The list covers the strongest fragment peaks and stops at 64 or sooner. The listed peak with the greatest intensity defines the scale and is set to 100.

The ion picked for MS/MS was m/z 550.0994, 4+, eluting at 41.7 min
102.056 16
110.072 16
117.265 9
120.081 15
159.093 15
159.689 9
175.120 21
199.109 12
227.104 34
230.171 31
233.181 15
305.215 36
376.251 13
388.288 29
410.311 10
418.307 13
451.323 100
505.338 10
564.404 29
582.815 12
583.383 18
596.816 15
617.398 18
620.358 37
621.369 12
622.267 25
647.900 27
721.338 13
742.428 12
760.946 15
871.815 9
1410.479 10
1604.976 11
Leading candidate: (+304.21)-SLDIK(+304.21)EPEILK(+304.21)
Est. probability: 99%
Other candidates: none in contention
Elemental formula: C82[13C]21H176N16[15N]6O28
Calculated mass: 2196.3551 Da
Precursor error: +6.1 ppm
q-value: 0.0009
Source protein: Testis-expressed protein 2 (Tex2, Q6ZPJ0)
Position in protein: 536-546
Taxon: Mus musculus
Measured neutral mass: 2196.368 Da
Fragment assignments:
102.056 16 imm(E)
110.072 16 n/a
117.265 9 n/a
120.081 15 n/a
159.093 15 n/a
159.689 9 n/a
175.120 21 n/a
199.109 12 n/a
227.104 34 n/a
230.171 31 n/a
233.181 15 n/a
305.215 36 whole tag
376.251 13 n/a
388.288 29 n/a
410.311 10 n/a
418.307 13 n/a
451.323 100 y1
505.338 10 b2
564.404 29 y2
582.815 12 n/a
583.383 18 b5++
596.816 15 n/a
617.398 18 n/a
620.358 37 b3
621.369 12 n/a
622.267 25 n/a
647.900 27 b6++
721.338 13 n/a
742.428 12 n/a
760.946 15 b8++
871.815 9 n/a
1410.479 10 n/a
1604.976 11 n/a

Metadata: The sample was obtained from Mus musculus. Sample conditions: material: medial prefrontal cortex. The protein sample was treated with trypsin for digestion. Acquired on Orbitrap Fusion Lumos.